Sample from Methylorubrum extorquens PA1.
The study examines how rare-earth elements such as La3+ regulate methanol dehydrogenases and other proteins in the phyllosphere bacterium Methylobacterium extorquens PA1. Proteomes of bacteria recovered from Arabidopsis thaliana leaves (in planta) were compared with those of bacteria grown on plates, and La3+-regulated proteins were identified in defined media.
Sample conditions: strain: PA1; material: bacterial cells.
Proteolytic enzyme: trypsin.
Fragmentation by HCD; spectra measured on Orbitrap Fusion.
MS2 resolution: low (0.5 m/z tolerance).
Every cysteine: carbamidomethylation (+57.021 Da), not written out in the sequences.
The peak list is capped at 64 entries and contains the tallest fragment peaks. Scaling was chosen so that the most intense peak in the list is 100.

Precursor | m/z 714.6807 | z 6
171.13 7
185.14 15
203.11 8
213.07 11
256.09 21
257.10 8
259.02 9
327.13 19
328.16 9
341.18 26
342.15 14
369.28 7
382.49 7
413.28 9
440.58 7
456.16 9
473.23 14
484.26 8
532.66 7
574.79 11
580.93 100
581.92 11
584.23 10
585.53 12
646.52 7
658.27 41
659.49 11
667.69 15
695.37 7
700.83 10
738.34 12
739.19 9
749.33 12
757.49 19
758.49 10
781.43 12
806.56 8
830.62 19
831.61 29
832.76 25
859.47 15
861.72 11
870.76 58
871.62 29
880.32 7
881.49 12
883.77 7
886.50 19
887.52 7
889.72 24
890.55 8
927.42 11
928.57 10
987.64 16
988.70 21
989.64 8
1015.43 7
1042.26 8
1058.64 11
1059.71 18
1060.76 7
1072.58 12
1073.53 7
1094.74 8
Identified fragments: 870.76 y16^2+ | 658.27 b6 | 341.18 y3 | 889.72 y24^3+ | 256.09 b2 | 757.49 b7 | 886.50 b8 | 327.13 b3 | 749.33 y7 | 1072.58 b10 | 738.34 y20^3+ | 758.49 b7 M+1 | 456.16 y4 or b4 | 1042.26 y19^2+ | 1094.74 y10 | 1073.53 b10 M+1 | 171.13 y3^2+ | 1015.43 b9 | 880.32 y8 | 887.52 b8 M+1 | 440.58 y8^2+
Possible identities:
* RVAESDVEEGLTSDEPDLEEDLDPRPPVVTIMGHVDHGK (very high)
Mods: none
Formula: C181H288N50O68S
Species: Methylorubrum extorquens
Measured neutral mass: 4282.041 Da